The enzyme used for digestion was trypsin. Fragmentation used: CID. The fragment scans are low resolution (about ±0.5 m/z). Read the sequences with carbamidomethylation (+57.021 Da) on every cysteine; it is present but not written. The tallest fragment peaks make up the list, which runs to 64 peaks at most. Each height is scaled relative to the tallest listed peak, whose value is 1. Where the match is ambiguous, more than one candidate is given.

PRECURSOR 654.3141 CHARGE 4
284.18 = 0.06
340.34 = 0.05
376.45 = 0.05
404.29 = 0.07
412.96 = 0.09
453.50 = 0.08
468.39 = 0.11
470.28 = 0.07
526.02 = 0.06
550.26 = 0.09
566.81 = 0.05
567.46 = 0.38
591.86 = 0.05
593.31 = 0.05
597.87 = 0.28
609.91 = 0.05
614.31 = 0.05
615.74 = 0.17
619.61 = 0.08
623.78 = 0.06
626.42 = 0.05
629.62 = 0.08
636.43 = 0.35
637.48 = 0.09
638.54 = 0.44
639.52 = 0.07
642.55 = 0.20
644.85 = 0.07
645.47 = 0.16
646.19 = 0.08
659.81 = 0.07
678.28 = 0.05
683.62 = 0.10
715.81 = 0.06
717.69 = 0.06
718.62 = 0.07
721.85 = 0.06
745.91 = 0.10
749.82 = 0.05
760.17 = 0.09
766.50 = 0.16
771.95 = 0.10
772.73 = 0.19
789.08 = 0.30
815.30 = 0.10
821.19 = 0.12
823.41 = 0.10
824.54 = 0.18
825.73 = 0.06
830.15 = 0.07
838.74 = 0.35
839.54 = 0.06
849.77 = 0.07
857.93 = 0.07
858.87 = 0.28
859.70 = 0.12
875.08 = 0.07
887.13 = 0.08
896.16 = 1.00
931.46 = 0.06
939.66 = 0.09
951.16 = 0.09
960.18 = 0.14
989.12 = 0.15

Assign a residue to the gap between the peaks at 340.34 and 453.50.
The peaks are 113.16 apart, matching leucine or isoleucine (L/I) with residue mass 113.08.

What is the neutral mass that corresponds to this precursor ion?
Result 2613.227 Da; calc: (m/z − 1.00728) × 4.

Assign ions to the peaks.
896.16 = b16^2, 638.54 = y6, 567.46 = y5, 636.43 = b11-18^2, 838.74 = b15^2, 789.08 = b14^2, 597.87 = b16^3, 824.54 = y7, 645.47 = b11^2, 989.12 = b17^2, 683.62 = b18^3, 412.96 = y7^2, 939.66 = y8, 453.50 = y4, 887.13 = b16-18^2, 639.52 = y6 M+1, 825.73 = y7 M+1, 340.34 = y3

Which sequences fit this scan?
* WNPAHPGTHQYATDVDWANINAK(+8): high

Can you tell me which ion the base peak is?
m/z 896.16: b16^2, the first 16 residues (WNPAHPGTHQYATDVD), charge 2+.

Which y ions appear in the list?
y3, y4, y5, y6, y7 and y8.

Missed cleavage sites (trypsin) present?
It has none.

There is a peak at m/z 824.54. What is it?
m/z 824.54 represents y7, namely the last 7 residues (WANINAK), charge 1+.